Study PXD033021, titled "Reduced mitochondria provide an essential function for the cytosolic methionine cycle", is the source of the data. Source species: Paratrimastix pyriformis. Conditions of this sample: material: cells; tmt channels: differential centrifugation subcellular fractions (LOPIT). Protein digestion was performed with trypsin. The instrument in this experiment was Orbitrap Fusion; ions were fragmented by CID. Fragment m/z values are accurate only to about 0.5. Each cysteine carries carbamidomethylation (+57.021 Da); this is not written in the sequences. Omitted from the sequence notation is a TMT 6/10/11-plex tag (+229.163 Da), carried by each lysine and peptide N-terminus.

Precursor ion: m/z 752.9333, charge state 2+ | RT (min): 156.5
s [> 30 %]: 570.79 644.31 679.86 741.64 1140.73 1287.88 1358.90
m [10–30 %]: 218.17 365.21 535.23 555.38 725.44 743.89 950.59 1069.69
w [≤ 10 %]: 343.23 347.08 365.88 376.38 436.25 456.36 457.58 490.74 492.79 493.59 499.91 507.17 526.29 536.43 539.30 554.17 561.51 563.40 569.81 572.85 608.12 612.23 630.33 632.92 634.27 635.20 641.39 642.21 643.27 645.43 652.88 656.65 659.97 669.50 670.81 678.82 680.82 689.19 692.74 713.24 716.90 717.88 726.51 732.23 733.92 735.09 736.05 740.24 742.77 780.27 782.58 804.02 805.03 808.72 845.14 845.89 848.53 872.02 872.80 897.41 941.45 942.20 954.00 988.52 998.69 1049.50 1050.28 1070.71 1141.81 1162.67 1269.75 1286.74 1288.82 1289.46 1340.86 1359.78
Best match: ILVGLGDTAAFAQ - very strong
Molecular formula: C66[13C]4H114N15[15N]O20
Monoisotopic mass: 1503.8500 Da
Mass error: +1.4 ppm
Matched intensity: 38%
Bond coverage: 10 of 12
Protein match: Selenide (PAPYR_6069, A0ABQ8UND8)
Location: 433-445
Neutral mass: 1503.852 Da
Cleavage: one end was not made by the enzyme
Stretches of unproven order: G4-L5, D7-T8
Assignments:
ion	m/z
y2	218.17
b1	343.23
y3	365.21
y4	436.25
b2	456.36
y5	507.17
b3	555.38
b5	725.44
b5 M+1	726.51
precursor-18^2+	743.89
y8	780.27
b6	782.58
y10	950.59
b8	998.69
y11	1049.50
b9	1069.69
b9 M+1	1070.71
b10	1140.73
b10 M+1	1141.81
y12	1162.67
b11	1287.88
b11 M+1	1288.82
b12	1358.90
b12 M+1	1359.78